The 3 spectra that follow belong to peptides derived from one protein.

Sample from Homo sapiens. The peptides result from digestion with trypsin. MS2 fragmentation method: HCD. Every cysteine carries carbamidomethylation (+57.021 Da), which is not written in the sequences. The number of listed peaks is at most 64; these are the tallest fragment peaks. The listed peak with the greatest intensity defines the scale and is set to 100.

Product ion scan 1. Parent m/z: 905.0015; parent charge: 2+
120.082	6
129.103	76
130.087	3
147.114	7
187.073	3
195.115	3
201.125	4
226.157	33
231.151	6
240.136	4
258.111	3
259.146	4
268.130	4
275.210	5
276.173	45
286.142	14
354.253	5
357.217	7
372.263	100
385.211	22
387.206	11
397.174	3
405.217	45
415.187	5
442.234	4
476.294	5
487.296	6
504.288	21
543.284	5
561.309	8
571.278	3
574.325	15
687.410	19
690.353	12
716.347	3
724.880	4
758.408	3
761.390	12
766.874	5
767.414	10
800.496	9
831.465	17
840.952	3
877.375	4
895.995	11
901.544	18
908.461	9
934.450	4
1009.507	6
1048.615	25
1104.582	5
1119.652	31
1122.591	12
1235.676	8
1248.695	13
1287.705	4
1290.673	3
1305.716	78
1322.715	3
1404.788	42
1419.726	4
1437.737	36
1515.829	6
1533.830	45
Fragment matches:
ion	m/z
y1	147.114
y2	275.210
y3	372.263
y4	487.296
y5	574.325
y6	687.410
y7	800.496
y8	901.544
y9	1048.615
y10	1119.652
y11	1248.695
y12	1305.716
y13	1404.788
y14	1533.830
y14++	767.414
y15++	831.465
b2	276.173
b3	405.217
b4	504.288
b5	561.309
b6	690.353
b7	761.390
b8	908.461
b9	1009.507
b10	1122.591
b11	1235.676
b12	1322.715
b13	1437.737
y1-H2O	129.103
y1-NH3	130.087
y3-H2O	354.253
y12-H2O	1287.705
y14-H2O	1515.829
y14-H2O++	758.408
b2-NH3	259.146
b3-H2O	387.206
b10-H2O	1104.582
b13-H2O	1419.726
a4	476.294
precursor-H2O++	895.995
internal-GE	187.073
internal-LS	201.125
internal-PK	226.157
internal-GEA	258.111
internal-EVG-H2O	268.130
internal-EVG	286.142
internal-KEV	357.217
internal-EVGE	415.187
imm(F)	120.082
Proposed peptide: FKEVGEAFTILSDPKK 0.99

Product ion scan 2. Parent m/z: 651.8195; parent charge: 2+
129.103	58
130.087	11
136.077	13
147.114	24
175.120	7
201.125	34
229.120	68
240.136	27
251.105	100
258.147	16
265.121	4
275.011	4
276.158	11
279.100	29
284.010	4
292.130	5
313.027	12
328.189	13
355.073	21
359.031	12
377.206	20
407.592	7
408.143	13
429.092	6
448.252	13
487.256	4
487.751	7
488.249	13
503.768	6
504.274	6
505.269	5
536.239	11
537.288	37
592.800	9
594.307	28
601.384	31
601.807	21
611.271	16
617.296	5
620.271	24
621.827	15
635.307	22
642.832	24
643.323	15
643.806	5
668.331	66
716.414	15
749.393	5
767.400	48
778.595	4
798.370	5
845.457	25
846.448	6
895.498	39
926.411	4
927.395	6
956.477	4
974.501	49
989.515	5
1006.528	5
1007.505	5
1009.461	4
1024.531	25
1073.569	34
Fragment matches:
ion	m/z
y1	147.114
y2	276.158
y3	377.206
y4	505.269
y5	668.331
y6	767.400
y7	895.498
y7++	448.252
y8	1024.531
y9++	594.307
b2	279.100
b3	408.143
b4	536.239
b5	635.307
b6	798.370
y1-H2O	129.103
y1-NH3	130.087
y2-H2O	258.147
y4-H2O	487.256
y6-H2O	749.393
y8-H2O	1006.528
y8-NH3	1007.505
y8-H2O++	503.768
b5-H2O	617.296
b8-H2O	1009.461
a2	251.105
internal-YQ	292.130
imm(Y)	136.077
y8-H2O++ isotope	504.274
Proposed peptide: DYEKVYQTEK 0.99

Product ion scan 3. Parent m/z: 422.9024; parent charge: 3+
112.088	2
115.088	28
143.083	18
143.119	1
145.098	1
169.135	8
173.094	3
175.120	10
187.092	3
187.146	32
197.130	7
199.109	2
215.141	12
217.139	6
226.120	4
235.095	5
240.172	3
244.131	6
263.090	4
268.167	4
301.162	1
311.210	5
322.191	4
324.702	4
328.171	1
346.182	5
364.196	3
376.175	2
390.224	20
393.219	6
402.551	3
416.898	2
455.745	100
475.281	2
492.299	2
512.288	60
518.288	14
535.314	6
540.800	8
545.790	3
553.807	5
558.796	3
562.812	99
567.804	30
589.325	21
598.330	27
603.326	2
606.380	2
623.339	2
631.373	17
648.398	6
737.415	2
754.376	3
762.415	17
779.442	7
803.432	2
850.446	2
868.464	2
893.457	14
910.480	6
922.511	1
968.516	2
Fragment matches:
ion	m/z
y1	175.120
y2	322.191
y4	535.314
y5	648.398
y5++	324.702
y6	779.442
y6++	390.224
y7	910.480
y7++	455.745
y8++	512.288
y9++	562.812
y10++	598.330
b2	143.083
b3	244.131
y4-NH3	518.288
y5-NH3	631.373
y6-NH3	762.415
y7-NH3	893.457
y9-H2O++	553.807
y10-H2O++	589.325
b3-H2O	226.120
a2	115.088
precursor-H2O+++	416.898
internal-AT-CO	145.098
internal-AT	173.094
internal-TL-CO	187.146
internal-TL-H2O	197.130
internal-TL	215.141
internal-MM-CO	235.095
internal-MM	263.090
internal-TLM-H2O	328.171
internal-TLM	346.182
internal-LMM	376.175
imm(R-NH3)	112.088
Proposed peptide: AATLMMLGRFR 0.99

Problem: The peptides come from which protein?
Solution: DnaJ homolog subfamily C member 7 (DNAJC7, Q99615).

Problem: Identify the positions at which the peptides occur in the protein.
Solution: AATLMMLGRFR (69-79), DYEKVYQTEK (350-359), FKEVGEAFTILSDPKK (428-443).

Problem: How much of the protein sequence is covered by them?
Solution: They cover 37 of 494 residues (7%).